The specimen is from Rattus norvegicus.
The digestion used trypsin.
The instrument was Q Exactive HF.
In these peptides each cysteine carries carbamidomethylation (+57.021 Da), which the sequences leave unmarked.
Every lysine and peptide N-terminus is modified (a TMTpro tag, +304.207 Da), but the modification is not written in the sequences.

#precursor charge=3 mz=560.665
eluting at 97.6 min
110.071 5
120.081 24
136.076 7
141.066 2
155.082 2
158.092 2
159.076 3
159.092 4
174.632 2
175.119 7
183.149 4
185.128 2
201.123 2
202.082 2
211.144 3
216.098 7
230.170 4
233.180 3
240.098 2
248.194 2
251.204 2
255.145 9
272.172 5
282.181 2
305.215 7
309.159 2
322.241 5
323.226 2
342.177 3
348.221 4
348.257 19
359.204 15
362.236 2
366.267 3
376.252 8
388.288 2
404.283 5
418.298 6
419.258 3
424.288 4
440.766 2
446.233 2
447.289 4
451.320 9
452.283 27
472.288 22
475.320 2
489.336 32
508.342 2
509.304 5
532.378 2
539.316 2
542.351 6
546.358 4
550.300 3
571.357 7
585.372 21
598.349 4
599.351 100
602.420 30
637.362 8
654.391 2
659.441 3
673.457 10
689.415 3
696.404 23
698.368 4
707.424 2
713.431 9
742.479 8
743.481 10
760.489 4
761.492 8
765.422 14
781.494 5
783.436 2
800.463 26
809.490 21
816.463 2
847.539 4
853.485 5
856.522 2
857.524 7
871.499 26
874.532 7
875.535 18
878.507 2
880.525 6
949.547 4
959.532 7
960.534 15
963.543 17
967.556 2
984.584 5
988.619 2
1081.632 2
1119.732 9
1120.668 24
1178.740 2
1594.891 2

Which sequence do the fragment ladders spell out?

The 3+ precursor ion, m/z 560.665, has neutral mass 1678.973 Da.

y series | from C-terminus | start H2O + H+ (19.018):
y1 175.119: +156.101 = R
y2 272.172: +97.053 = P
y3 359.204: +87.032 = S
y4 472.288: +113.084 = L/I
y5 585.372: +113.084 = L/I
y6 713.431: +128.059 = Q
y7 800.463: +87.032 = S
y8 871.499: +71.036 = A
y9 984.584: +113.085 = L/I
y10 1081.632: +97.048 = P
Subtracting the last y ion from MH+: 598.35 = perhaps F + F, after taking off the terminal +304.21

b ladder as read from the N-terminus, with a proton (1.007) as the base:
b1 452.283: +451.276 = F with the terminal +304.21
b2 599.351: +147.068 = F
b3 696.404: +97.053 = P
b4 809.490: +113.086 = L/I
b5 880.525: +71.035 = A
b6 967.556: +87.031 = S

Record: peptide FFPLASQLLSPR, matched; mass 1678.973 Da, calculated. The mass differences alone cannot distinguish L from I.

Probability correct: 0.99
Matched peaks: b(2)+ (599.351) | b(1)+ (452.283) | y(8)+ (871.499) | y(7)+ (800.463) | imm. F (120.081) | b(3)+ (696.404) | y(4)+ (472.288) | y(5)+ (585.372) | b(4)+ (809.490) | y(3)+ (359.204) | y(2)-NH3+ (255.145) | y(6)+ (713.431) | tag ion (305.215) | a(2)+ (571.357) | internal SQ (216.098) | y(1)+ (175.119) | b(5)+ (880.525) | y(8)-H2O+ (853.485) | y(9)+ (984.584) | y(2)+ (272.172) | a(4)+ (781.494) | internal PL-CO (183.149) | a(1)+ (424.288) | b(6)-H2O+ (949.547) | internal AS (159.076) | y(3)-NH3+ (342.177) | internal PL (211.144) | b(6)+ (967.556) | internal AS-H2O (141.066) | y(7)-NH3+ (783.436) | internal LS (201.123) | y(1)-NH3+ (158.092) | internal PLA (282.181) | y(10)+ (1081.632) | internal LA (185.128)